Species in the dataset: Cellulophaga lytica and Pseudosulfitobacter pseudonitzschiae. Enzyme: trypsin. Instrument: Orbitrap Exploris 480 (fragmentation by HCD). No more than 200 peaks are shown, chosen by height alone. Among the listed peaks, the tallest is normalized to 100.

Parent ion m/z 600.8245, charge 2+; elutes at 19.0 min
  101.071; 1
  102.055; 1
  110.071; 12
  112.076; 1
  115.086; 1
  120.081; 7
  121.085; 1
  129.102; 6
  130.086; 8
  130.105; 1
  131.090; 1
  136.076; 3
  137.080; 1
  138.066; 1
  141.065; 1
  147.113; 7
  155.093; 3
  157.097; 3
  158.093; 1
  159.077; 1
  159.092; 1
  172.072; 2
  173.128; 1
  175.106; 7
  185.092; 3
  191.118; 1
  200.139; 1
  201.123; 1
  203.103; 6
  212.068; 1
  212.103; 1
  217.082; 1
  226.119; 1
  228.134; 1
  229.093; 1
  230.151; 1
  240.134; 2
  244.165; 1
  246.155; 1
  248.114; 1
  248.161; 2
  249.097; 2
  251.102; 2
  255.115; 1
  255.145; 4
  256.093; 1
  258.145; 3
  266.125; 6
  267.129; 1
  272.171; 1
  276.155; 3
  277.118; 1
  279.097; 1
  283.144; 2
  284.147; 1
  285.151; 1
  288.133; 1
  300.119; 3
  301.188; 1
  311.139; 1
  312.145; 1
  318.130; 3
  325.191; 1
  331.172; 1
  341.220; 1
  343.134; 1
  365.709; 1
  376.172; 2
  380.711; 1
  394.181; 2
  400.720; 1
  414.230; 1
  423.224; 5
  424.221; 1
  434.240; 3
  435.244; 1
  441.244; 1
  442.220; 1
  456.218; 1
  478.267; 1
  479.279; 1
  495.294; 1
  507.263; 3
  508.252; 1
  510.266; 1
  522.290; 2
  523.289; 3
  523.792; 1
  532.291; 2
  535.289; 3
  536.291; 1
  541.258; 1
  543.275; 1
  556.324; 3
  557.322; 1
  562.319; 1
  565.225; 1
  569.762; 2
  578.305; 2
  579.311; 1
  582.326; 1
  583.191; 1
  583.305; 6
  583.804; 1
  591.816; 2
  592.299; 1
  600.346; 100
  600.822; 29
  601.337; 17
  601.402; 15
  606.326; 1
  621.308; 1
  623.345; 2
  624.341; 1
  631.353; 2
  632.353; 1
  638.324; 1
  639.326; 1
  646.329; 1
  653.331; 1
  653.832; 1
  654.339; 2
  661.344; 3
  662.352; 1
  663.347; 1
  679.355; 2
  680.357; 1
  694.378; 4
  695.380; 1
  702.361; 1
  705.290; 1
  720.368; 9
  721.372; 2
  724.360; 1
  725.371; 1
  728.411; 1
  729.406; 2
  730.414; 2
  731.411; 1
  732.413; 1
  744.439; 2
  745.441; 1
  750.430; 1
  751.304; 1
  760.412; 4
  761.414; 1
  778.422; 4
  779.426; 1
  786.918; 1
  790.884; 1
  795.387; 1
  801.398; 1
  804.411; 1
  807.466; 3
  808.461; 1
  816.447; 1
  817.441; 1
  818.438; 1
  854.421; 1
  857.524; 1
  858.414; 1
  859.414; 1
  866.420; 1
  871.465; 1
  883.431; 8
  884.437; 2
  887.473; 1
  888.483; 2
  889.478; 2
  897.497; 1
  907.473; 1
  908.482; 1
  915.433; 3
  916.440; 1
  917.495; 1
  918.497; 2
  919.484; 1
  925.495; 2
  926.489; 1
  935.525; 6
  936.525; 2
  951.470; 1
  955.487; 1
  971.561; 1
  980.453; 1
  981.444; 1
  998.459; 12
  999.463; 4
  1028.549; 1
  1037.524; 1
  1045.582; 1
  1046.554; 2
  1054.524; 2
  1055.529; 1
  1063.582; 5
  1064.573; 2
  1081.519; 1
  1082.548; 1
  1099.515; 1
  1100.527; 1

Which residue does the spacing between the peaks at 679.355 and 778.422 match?
Difference 99.067, in line with valine (V) (residue mass 99.068).

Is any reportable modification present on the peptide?
No, none to report.

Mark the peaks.
147.113  y1
276.155  y2
423.224  y3
522.290  y4
623.345  y5
694.378  y6
807.466  y7
935.525  y8
1063.582  y9
532.291  y9(2+)
266.125  b2
394.181  b3
507.263  b4
578.305  b5
679.355  b6
778.422  b7
925.495  b8
1054.524  b9
129.102  y1-H2O
130.086  y1-NH3
258.145  y2-H2O
606.326  y5-NH3
917.495  y8-H2O
918.497  y8-NH3
1045.582  y9-H2O
1046.554  y9-NH3
523.289  y9-H2O(2+)
248.114  b2-H2O
249.097  b2-NH3
376.172  b3-H2O
661.344  b6-H2O
331.172  b6-H2O(2+)
760.412  b7-H2O
380.711  b7-H2O(2+)
907.473  b8-H2O
1037.524  b9-NH3
750.430  a7
897.497  a8
591.816  precursor-H2O(2+)
592.299  precursor-NH3(2+)
600.822  precursor(2+)
173.128  internal-TV-CO
201.123  internal-TV
277.118  internal-FE
441.244  internal-QQIA
101.071  imm(Q)
102.055  imm(E)
110.071  imm(H)
120.081  imm(F)
121.085  imm(F) isotope
130.105  y1-H2O isotope
131.090  y1-NH3 isotope
267.129  b2 isotope
523.792  y9-H2O(2+) isotope
579.311  b5 isotope
662.352  b6-H2O isotope
680.357  b6 isotope
695.380  y6 isotope
761.414  b7-H2O isotope
779.426  b7 isotope
908.482  b8-H2O isotope
936.525  y8 isotope
1055.529  b9 isotope

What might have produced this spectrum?
1) HQQIATVFEK (0.99)
Further peaks fit a co-eluting peptide: TTDYGQTWTK [z=2] - b2 203.103, y2 248.161, b3 318.130, y3 434.240, y4 535.289, y5 663.347, y6 720.368, y7 883.431, y8 998.459